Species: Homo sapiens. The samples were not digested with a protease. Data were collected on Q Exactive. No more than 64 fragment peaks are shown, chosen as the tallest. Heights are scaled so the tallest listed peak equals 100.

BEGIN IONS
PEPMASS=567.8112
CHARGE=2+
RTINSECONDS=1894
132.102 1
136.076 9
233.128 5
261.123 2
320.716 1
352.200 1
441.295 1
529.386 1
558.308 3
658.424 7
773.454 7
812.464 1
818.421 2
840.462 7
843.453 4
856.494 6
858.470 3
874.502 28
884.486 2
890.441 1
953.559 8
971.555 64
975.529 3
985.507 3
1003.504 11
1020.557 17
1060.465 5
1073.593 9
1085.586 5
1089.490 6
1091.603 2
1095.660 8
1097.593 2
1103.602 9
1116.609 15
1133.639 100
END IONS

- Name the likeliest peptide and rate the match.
  YPTDERKLL (prob. 99%)

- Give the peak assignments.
  y8	971.56
y7	874.50
imm. Y	136.08
y5	658.42
y6	773.45
y7-H2O	856.49
a2	233.13
b8-H2O	985.51
b2	261.12
y4	529.39
b7	890.44
y1	132.10
y5-H2O++	320.72

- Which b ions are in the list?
  b2 and b7.

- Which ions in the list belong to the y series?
  y1, y4, y5, y6, y7 and y8.